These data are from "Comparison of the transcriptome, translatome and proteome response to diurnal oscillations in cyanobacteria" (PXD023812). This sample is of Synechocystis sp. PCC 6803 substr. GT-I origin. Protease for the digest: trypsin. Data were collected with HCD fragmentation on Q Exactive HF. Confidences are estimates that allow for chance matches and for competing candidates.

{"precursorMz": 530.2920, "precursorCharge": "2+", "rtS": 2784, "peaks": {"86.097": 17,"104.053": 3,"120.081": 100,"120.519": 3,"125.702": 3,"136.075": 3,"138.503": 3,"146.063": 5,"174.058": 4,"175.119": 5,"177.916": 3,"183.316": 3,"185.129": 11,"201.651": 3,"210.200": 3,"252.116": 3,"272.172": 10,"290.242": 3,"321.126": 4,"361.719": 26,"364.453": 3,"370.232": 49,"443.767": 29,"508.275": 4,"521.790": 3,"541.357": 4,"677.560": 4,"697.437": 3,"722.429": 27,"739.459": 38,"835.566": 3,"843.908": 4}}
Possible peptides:
* [Acetyl]-MFPTIRPR (99%)
Matched intensity: 84%
Bonds covered: 5 of 7
Source protein: Delta-aminolevulinic acid dehydratase (hemB, P77969)
Residues: 1-8
Observed mass: 1058.569 Da
Order taken from the database: P3-T4, I5-R6
Peak assignments:
175.119: y1
272.172: y2
541.357: y4
739.459: y6
370.232: y6++
443.767: y7++
174.058: b1
321.126: b2
722.429: y6-NH3
361.719: y6-NH3++
146.063: a1
86.097: imm. L/I
104.053: imm. M
120.081: imm. F